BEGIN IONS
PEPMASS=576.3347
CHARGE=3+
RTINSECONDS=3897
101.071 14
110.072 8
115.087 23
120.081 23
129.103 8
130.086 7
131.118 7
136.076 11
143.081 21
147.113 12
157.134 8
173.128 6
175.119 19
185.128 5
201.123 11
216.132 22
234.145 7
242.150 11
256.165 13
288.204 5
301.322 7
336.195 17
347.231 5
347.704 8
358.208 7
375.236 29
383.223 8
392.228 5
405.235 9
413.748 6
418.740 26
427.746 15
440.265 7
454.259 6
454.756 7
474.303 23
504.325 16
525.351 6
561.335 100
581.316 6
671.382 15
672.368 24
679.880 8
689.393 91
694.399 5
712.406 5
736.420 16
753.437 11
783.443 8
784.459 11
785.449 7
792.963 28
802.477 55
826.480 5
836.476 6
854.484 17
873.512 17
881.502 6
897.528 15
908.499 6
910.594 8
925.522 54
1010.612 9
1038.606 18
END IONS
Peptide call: AALLRNNTALQSVSLR [secure, 99%]
PTMs: none | Formula: C73H131N25O23 | Mass error: -1.6 ppm | Share of listed intensity explained: 77% | Cleavages seen: 13 of 15 | Source protein: Rho guanine nucleotide exchange factor 2 (Arhgef2, Q60875) | Position in protein: 96-111 | Stretches of unproven order: none
Peaks accounted for:
y5 561.335
y6 689.393
y7 802.477
b9 925.522
y3 375.236
y14²⁺ 792.963
b8-H2O²⁺ 418.740
y6-NH3 672.368
y4 474.303
a2 115.087
b2 143.081
y1 175.119
b10 1038.606
y8 873.512
y6-H2O²⁺ 336.195
b8 854.484
y13²⁺ 736.420
b8²⁺ 427.746
a9 897.528
y6-H2O 671.382
Imm-Q 101.071
b3 256.165
int. LQ 242.150
int. SL 201.123
b7 753.437
a10 1010.612
int. AL-CO 157.134
y12²⁺ 679.880
y7-NH3 785.449
y3-NH3 358.208
b9-NH3²⁺ 454.756
int. SL-CO 173.128
b9-H2O²⁺ 454.259
b5 525.351
b9-NH3 908.499
b8-H2O 836.476
int. AL 185.128
y2 288.204

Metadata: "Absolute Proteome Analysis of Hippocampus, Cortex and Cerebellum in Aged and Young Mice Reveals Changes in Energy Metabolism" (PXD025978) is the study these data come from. Taxonomy: Mus musculus. The sample: strain: C57BL/10J; extract: SDS lysate, MED FASP LysC and trypsin digest. Proteins were proteolysed with trypsin. MS2 spectra: HCD, acquired on Q Exactive HF.